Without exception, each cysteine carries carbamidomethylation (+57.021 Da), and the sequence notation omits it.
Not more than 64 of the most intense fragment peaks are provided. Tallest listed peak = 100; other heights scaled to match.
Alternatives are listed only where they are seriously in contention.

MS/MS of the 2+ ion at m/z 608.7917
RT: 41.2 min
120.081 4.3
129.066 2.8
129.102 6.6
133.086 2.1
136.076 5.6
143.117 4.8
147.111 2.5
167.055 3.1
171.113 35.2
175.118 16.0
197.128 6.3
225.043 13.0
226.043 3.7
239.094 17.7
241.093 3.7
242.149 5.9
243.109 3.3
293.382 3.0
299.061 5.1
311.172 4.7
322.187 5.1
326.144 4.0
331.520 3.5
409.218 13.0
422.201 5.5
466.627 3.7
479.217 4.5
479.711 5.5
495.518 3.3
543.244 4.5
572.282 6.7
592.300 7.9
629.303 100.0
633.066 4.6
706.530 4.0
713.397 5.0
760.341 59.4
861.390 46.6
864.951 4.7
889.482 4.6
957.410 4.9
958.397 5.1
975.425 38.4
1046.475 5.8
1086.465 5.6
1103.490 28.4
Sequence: LGANTMGYSFR
Confidence in the match: 99%
Alternative assignments: none found
Mods: none | Error: -1.5 ppm | Bonds covered: 10 of 10 | Residues whose order the peaks leave open: none
Peaks accounted for:
120.081 4.3 = Imm-F
129.066 2.8 = internal GA
129.102 6.6 = unknown
133.086 2.1 = unknown
136.076 5.6 = Imm-Y
143.117 4.8 = a2
147.111 2.5 = unknown
167.055 3.1 = unknown
171.113 35.2 = b2
175.118 16.0 = y1
197.128 6.3 = unknown
225.043 13.0 = unknown
226.043 3.7 = unknown
239.094 17.7 = unknown
241.093 3.7 = unknown
242.149 5.9 = b3
243.109 3.3 = internal GAN
293.382 3.0 = unknown
299.061 5.1 = unknown
311.172 4.7 = unknown
322.187 5.1 = y2
326.144 4.0 = unknown
331.520 3.5 = unknown
409.218 13.0 = y3
422.201 5.5 = unknown
466.627 3.7 = unknown
479.217 4.5 = y8-H2O++
479.711 5.5 = y8-NH3++
495.518 3.3 = unknown
543.244 4.5 = y10-H2O++
572.282 6.7 = y4
592.300 7.9 = unknown
629.303 100.0 = y5
633.066 4.6 = unknown
706.530 4.0 = unknown
713.397 5.0 = unknown
760.341 59.4 = y6
861.390 46.6 = y7
864.951 4.7 = unknown
889.482 4.6 = unknown
957.410 4.9 = unknown
958.397 5.1 = y8-NH3
975.425 38.4 = y8
1046.475 5.8 = y9
1086.465 5.6 = y10-NH3
1103.490 28.4 = y10

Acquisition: The sample derives from Homo sapiens. Which fragmentation method? HCD.